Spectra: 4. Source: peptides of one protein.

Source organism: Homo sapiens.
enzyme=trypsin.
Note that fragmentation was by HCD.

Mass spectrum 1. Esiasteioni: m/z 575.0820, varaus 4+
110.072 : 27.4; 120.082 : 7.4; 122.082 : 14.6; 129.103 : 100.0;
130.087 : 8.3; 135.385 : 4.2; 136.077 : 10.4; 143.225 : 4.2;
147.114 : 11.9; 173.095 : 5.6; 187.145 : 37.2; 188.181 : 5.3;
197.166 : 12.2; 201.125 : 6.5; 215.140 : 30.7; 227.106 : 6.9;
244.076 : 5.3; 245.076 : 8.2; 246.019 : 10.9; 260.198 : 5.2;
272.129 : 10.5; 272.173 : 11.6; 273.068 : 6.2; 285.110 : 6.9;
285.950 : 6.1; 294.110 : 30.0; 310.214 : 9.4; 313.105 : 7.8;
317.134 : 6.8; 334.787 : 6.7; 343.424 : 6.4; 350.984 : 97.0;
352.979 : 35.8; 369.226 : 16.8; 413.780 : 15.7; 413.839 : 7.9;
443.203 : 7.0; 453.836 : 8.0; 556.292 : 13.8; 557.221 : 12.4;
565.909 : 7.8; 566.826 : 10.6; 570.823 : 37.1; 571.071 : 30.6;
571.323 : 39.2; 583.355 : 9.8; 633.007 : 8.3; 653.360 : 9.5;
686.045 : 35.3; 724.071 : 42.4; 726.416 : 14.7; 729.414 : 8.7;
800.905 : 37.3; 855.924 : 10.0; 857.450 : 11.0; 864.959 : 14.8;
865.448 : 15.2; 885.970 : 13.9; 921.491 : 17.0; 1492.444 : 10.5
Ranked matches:
#1 KITLLKYFRNYMSEHLLK (99%)
What each peak is:
147.114 → y1
260.198 → y2
187.145 → y3^2
726.416 → y6
857.450 → y7
800.905 → y12^2
864.959 → y13^2
921.491 → y14^2
686.045 → y16^3
129.103 → y1-H2O
130.087 → y1-NH3
885.970 → b14-NH3^2
570.823 → precursor-NH3^4
110.072 → imm. H
120.082 → imm. F
136.077 → imm. Y
571.071 → precursor-NH3^4+i
571.323 → precursor-NH3^4+2i

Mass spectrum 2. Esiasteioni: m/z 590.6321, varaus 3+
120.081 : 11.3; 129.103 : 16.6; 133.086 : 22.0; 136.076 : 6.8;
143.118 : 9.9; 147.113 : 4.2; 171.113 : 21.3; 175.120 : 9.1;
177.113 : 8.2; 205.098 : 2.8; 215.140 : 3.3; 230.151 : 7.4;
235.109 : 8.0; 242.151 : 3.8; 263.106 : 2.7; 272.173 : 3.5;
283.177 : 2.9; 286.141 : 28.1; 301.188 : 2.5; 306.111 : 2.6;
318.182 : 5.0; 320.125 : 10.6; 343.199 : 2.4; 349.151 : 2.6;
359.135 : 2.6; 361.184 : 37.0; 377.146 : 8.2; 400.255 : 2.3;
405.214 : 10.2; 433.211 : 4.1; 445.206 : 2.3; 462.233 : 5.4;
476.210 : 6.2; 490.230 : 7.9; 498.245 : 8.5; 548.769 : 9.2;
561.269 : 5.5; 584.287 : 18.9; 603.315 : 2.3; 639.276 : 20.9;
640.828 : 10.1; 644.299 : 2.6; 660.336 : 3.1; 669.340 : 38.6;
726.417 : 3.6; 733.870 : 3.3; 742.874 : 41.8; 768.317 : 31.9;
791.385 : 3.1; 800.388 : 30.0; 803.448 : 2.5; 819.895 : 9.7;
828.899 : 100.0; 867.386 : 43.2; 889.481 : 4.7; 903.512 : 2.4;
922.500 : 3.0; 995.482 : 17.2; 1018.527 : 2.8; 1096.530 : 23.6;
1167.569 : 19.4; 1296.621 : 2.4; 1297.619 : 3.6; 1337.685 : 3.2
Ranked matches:
#1 IGDFGLATKVEYDGER (99%)
What each peak is:
175.120 → y1
361.184 → y3
476.210 → y4
639.276 → y5
768.317 → y6
867.386 → y7
995.482 → y8
498.245 → y8^2
1096.530 → y9
548.769 → y9^2
1167.569 → y10
584.287 → y10^2
640.828 → y11^2
1337.685 → y12
669.340 → y12^2
742.874 → y13^2
800.388 → y14^2
828.899 → y15^2
171.113 → b2
286.141 → b3
433.211 → b4
490.230 → b5
603.315 → b6
733.870 → b14^2
660.336 → y12-H2O^2
791.385 → y14-H2O^2
819.895 → y15-H2O^2
143.118 → a2
405.214 → a4
462.233 → a5
205.098 → internal FG
230.151 → internal TK
235.109 → internal DF-CO
242.151 → internal GLA
263.106 → internal DF
283.177 → internal ATK-H2O
301.188 → internal ATK
318.182 → internal FGL
320.125 → internal GDF
343.199 → internal GLAT
377.146 → internal GDFG
400.255 → internal ATKV
120.081 → imm. F
136.076 → imm. Y

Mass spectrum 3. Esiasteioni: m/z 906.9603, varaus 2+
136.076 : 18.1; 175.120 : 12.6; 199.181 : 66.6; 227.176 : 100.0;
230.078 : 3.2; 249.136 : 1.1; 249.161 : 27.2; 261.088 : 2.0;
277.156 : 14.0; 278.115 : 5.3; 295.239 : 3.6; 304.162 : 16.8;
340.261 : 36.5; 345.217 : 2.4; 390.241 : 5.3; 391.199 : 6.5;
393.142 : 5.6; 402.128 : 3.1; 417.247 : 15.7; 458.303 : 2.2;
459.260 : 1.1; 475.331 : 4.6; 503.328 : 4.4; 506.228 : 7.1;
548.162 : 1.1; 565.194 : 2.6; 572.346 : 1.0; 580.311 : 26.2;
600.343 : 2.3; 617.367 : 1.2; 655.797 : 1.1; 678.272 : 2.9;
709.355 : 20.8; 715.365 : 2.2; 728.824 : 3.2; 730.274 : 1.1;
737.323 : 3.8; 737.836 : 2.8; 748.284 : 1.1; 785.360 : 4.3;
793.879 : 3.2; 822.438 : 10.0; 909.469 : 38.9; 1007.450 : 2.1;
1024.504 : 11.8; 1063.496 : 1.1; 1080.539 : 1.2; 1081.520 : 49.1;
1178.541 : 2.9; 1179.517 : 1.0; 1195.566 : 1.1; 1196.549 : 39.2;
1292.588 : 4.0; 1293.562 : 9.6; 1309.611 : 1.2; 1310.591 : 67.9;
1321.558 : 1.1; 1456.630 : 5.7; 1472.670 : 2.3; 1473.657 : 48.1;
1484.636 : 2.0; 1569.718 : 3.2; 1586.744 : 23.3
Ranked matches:
#1 LILYNDGDSLQ[Deamidated]YIER (99%)
What each peak is:
175.120 → y1
304.162 → y2
417.247 → y3
580.311 → y4
709.355 → y5
822.438 → y6
909.469 → y7
1024.504 → y8
1081.520 → y9
1196.549 → y10
1310.591 → y11
655.797 → y11^2
1473.657 → y12
1586.744 → y13
793.879 → y13^2
227.176 → b2
340.261 → b3
503.328 → b4
617.367 → b5
1178.541 → y10-H2O
1179.517 → y10-NH3
1292.588 → y11-H2O
1293.562 → y11-NH3
1456.630 → y12-NH3
728.824 → y12-NH3^2
1569.718 → y13-NH3
785.360 → y13-NH3^2
600.343 → b5-NH3
715.365 → b6-NH3
199.181 → a2
475.331 → a4
230.078 → internal ND
249.161 → internal LY-CO
277.156 → internal LY
278.115 → internal YN
390.241 → internal ILY
391.199 → internal LYN
393.142 → internal YND
402.128 → internal NDGD
506.228 → internal LYND
136.076 → imm. Y

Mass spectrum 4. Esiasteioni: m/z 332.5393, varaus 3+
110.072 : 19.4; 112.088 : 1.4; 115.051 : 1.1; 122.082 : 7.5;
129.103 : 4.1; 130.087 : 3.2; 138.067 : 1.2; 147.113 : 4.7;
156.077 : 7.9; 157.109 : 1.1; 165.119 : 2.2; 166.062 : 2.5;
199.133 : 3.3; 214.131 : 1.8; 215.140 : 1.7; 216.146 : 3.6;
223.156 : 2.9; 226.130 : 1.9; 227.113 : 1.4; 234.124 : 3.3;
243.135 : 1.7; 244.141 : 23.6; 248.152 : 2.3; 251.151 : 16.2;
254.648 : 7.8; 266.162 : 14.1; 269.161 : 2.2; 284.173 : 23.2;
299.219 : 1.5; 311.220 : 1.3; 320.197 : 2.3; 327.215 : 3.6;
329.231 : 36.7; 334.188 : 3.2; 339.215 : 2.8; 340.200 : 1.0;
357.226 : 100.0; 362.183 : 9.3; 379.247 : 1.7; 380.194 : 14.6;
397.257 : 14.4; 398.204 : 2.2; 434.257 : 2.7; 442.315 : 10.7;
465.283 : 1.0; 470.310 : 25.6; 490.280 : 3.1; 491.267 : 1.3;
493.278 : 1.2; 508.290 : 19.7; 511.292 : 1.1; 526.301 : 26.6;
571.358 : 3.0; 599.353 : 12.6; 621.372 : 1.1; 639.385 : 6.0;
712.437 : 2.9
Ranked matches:
#1 RSLLELHK (99%)
What each peak is:
147.113 → y1
284.173 → y2
397.257 → y3
199.133 → y3^2
526.301 → y4
639.385 → y5
320.197 → y5^2
244.141 → b2
357.226 → b3
470.310 → b4
599.353 → b5
712.437 → b6
129.103 → y1-H2O
130.087 → y1-NH3
266.162 → y2-H2O
379.247 → y3-H2O
508.290 → y4-H2O
254.648 → y4-H2O^2
621.372 → y5-H2O
226.130 → b2-H2O
227.113 → b2-NH3
339.215 → b3-H2O
340.200 → b3-NH3
216.146 → a2
329.231 → a3
442.315 → a4
571.358 → a5
215.140 → internal LE-CO
223.156 → internal LH-CO
243.135 → internal LE
251.151 → internal LH
362.183 → internal ELH-H2O
380.194 → internal ELH
493.278 → internal LELH
110.072 → imm. H
112.088 → imm. R-NH3

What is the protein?
Serine/threonine-protein kinase PLK1 (PLK1, P53350).

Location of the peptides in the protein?
RSLLELHK (136-143), IGDFGLATKVEYDGER (192-207), LILYNDGDSLQYIER (442-456), KITLLKYFRNYMSEHLLK (475-492).

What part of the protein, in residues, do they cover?
9% of the sequence (57 out of 603 residues).